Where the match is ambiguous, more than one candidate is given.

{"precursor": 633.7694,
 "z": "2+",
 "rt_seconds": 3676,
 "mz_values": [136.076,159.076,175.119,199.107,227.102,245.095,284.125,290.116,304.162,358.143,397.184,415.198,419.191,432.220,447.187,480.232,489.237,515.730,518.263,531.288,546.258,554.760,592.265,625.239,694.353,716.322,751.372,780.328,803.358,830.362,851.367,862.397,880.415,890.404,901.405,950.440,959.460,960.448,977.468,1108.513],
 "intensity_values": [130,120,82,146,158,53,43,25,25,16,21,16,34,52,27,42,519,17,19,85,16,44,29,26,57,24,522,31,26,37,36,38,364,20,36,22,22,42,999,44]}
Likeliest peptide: SDYANGSYFDK (confidence 90%)
PTMs: none | Chemical formula: C56H75N13O21 | Calculated monoisotopic mass: 1265.5200 Da | Mass error: +3.3 ppm | Bond coverage: 3 of 10 | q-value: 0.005 | Protein: Ribonucleoside-diphosphate reductase (nrdE, A0A0H2ZNG8) | Species: Streptococcus pneumoniae | Precursor neutral mass: 1265.524 Da | Residues the ladder does not order: S1-Y3, G6-K11
Ion assignments: imm Y 136.076, y6 716.322, y7 830.362, y8 901.405
Likely interfering peptide: SAMPEGYVQER, charge 2, m/z 633.79; its peaks: b2 159.076, y1 175.119, b3 290.116, y2 304.162, y3 432.220, y4 531.288, y5 694.353, y6 751.372, y7 880.415, y8 977.468, y9 1108.513

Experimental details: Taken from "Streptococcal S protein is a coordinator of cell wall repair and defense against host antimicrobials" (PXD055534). The sample was sourced from Streptococcus pneumoniae D39. The study examines how the conserved streptococcal S protein (Ess) coordinates cell wall repair and modification in Streptococcus pneumoniae. Proteins interacting with the S protein were identified by GFP-Trap pull-down of a GFP-Ess fusion strain compared with a strain expressing GFP alone as a negative control, followed by LC-MS/MS. Sample details: strain: D39; material: cell lysate; medium: C+Y medium; time: exponential phase (OD600 0.2); extract: GFP-Trap pull-down. Cleavage enzyme: trypsin. Source instrument: Orbitrap Exploris 480.